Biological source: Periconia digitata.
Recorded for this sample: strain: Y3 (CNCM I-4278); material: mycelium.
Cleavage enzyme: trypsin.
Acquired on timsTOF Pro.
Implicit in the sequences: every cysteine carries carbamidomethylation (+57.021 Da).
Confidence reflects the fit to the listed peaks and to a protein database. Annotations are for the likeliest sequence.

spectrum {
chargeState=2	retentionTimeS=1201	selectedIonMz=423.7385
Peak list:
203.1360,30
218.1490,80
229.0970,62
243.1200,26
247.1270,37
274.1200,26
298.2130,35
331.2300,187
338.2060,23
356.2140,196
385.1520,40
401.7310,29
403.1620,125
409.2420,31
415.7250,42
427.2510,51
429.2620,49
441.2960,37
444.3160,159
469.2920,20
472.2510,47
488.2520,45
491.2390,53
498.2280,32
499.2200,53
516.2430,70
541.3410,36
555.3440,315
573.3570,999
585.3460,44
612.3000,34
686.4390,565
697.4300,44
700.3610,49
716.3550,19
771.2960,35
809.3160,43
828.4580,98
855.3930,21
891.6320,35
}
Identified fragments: y2 (218.15), y3 (331.23), y4 (444.32), y5 (573.36), y6 (686.44), b2 (274.12), b3 (403.16), b4 (516.24), b6 (700.36), y5-H2O (555.34), b3-H2O (385.15), b4-H2O (498.23), a4 (488.25), internal-ILA (298.21), internal-IEI-H2O (338.21), internal-IEI (356.21), internal-EILA (427.25)
Proposed peptide: CIEILAK [99%]
PTMs: only the fixed ones
Elemental formula: C37H67N9O11S
Calculated mass: 845.4681 Da
Matched intensity: 76%
Cleavages seen: 6 of 6
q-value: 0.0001
Protein match: Elongation factor 3 (PDIGIT_LOCUS7130, A0A9W4UFS0)
Taxon: Periconia digitata
Neutral mass: 845.462 Da